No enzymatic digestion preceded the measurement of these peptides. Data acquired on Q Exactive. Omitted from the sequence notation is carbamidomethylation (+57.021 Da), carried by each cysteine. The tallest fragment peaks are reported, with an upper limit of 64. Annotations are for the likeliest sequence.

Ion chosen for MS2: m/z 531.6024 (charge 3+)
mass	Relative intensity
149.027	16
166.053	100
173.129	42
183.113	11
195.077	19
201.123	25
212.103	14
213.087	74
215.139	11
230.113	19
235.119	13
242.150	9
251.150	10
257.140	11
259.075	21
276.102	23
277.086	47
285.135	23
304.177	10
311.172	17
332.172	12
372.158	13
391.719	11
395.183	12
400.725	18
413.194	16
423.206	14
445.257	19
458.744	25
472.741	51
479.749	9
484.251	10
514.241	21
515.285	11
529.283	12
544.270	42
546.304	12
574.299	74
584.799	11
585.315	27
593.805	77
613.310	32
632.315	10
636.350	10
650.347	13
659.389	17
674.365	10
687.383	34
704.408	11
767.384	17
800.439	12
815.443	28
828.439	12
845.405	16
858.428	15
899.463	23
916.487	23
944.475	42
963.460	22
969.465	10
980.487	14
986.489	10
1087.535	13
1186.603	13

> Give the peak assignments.
y1 +M(+15.99): 166.053
y8: 980.487
b2 +VT: 201.123
b5 +QFH: 613.310
b8 +PPH: 944.475
b8 2+: 472.741
b9 2+ +I: 529.283
b10 +E: 1186.603
b10 2+: 593.805
b11 2+ +I: 650.347
y2-CH4SO: 230.113
y2-H2O: 276.102
y2-NH3: 277.086
y8-CH4SO: 916.487
y8-NH3: 963.460
b2-H2O: 183.113
b3-H2O: 311.172
b10-H2O 2+: 584.799
a2: 173.129
a5: 585.315
int HPP: 332.172
int QFH: 413.194
int PPHI: 445.257
int TQFH: 514.241
int PPHIE: 574.299
int PPHIEI: 687.383

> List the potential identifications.
VTQFHPPHIEIQM(+15.99) [firm, 99%]

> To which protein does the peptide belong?
Beta-2-microglobulin (B2m, P01887, Mus musculus), residues 47 to 59.

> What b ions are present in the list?
b2, b5, b8, b9, b10 and b11.

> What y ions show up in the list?
y1 and y8.

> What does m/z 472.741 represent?
The peak at m/z 472.741 is b8 2+: the first 8 residues (VTQFHPPH), charge 2+.